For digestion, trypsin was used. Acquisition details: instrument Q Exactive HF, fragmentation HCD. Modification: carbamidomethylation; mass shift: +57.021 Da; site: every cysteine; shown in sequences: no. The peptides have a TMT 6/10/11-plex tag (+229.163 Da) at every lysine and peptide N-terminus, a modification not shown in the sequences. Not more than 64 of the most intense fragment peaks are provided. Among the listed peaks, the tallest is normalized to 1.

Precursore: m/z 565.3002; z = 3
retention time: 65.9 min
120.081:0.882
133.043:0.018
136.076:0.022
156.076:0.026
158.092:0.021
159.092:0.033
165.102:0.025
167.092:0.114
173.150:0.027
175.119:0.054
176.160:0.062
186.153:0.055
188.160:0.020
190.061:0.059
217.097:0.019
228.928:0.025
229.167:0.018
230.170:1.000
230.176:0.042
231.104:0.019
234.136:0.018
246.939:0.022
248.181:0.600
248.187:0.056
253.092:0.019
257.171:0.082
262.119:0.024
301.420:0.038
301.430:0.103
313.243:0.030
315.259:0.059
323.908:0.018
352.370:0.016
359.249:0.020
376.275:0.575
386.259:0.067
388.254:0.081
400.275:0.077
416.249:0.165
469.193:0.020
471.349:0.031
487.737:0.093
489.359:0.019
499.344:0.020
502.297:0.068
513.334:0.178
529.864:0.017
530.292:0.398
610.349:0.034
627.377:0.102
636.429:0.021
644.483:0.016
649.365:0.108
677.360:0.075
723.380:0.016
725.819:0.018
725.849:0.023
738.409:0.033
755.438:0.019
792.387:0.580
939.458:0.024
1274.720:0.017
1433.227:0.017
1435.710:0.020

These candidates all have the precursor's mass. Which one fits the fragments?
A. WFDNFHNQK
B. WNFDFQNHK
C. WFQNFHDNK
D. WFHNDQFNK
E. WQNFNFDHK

The answer is WNFDFQNHK, option B.

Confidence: very high
Fragment ions: 120.081 (immonium F) | 159.092 (immonium W) | 230.170 (intact tag) | 257.171 (y2++) | 262.119 (internal NF) | 359.249 (y1-NH3) | 376.275 (y1) | 388.254 (a1) | 416.249 (b1) | 502.297 (a2) | 513.334 (y2) | 530.292 (b2) | 610.349 (y3-NH3) | 627.377 (y3) | 649.365 (a3) | 677.360 (b3) | 738.409 (y4-NH3) | 755.438 (y4) | 792.387 (b4) | 939.458 (b5)